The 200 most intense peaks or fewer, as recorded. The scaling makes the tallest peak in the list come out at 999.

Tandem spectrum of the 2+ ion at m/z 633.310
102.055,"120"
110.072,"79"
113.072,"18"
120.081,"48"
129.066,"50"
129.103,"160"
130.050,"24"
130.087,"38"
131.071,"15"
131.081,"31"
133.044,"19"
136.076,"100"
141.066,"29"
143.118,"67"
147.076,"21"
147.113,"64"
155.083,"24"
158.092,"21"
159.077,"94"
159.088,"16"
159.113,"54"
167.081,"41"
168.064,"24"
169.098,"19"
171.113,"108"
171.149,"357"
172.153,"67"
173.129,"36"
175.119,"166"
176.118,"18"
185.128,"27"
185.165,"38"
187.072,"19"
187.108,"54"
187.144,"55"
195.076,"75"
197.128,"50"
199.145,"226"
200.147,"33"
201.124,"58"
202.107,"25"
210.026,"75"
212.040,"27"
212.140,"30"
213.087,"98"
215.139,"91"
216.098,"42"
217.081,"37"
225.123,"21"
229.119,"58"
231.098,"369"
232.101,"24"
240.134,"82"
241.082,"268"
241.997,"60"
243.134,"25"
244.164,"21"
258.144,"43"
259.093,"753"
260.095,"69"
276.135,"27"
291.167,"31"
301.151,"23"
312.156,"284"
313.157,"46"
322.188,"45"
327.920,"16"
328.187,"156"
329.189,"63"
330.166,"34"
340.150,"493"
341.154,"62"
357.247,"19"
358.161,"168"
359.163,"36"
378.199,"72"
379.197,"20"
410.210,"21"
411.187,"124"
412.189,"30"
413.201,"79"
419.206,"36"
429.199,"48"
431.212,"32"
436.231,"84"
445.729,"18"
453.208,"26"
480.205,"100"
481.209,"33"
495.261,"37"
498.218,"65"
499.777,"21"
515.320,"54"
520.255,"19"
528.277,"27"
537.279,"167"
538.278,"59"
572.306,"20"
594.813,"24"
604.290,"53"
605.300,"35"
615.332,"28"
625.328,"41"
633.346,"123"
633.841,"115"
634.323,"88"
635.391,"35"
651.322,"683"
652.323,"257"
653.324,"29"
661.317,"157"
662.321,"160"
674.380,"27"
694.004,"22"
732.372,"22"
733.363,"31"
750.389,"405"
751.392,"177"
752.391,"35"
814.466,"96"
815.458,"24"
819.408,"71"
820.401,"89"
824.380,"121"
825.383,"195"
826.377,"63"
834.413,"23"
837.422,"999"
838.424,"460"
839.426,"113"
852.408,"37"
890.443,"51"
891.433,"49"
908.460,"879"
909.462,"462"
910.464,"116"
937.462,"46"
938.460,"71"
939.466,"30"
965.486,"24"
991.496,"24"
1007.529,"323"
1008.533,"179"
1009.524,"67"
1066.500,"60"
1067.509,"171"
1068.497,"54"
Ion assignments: a1 at 102.055, imm. F at 120.081, internal-AS-CO at 131.081, internal-AS-H2O at 141.066, internal-VA-CO at 143.118, y1-NH3 at 158.092, internal-AS at 159.077, internal-SV-CO at 159.113, internal-SV-H2O at 169.098, internal-VA at 171.113, y1 at 175.119, internal-SV at 187.108, internal-EV-CO at 201.124, internal-NT at 216.098, internal-EV at 229.119, a2 at 231.098, a2 isotope at 232.101, internal-VAS-H2O at 240.134, b2-H2O at 241.082, internal-VAS at 258.144, b2 at 259.093, b2 isotope at 260.095, internal-SVN at 301.151, y2 at 322.188, a3 at 330.166, b3-H2O at 340.150, b3-H2O isotope at 341.154, b3 at 358.161, b3 isotope at 359.163, y7-H2O++ at 410.210, b4-H2O at 411.187, b4-H2O isotope at 412.189, y3-NH3 at 419.206, b4 at 429.199, y3 at 436.231, y8-H2O++ at 445.729, y9-H2O++ at 495.261, b5-H2O at 498.218, y4-NH3 at 520.255, y4 at 537.279, y4 isotope at 538.278, y5 at 651.322, y5 isotope at 652.323, y5 2nd isotope at 653.324, y6-NH3 at 733.363, y6 at 750.389, y6 isotope at 751.392, y6 2nd isotope at 752.391, y7-H2O at 819.408, y7-NH3 at 820.401, y7 at 837.422, y7 isotope at 838.424, y7 2nd isotope at 839.426, y8-H2O at 890.443, y8-NH3 at 891.433, y8 at 908.460, y8 isotope at 909.462, y8 2nd isotope at 910.464, y9 at 1007.529, y9 isotope at 1008.533
Match: EEVASVNTNFR (99%)
Modified residues: none
Calculated mass: 1264.6048 Da
Intensity explained: 64%
Cleavages seen: 9 of 10
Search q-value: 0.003
Protein's organism: Burkholderia thailandensis
Measured neutral mass: 1264.605 Da
Cleavage: one end was not made by the enzyme
Stretches of unproven order: none

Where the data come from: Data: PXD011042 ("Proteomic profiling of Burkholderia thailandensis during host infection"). Species listed for the study: Homo sapiens and Burkholderia thailandensis. Sample conditions: extract: total lysate (input); fraction: gel band 10. The proteins were cleaved with trypsin. Mass spectrometer: Q Exactive.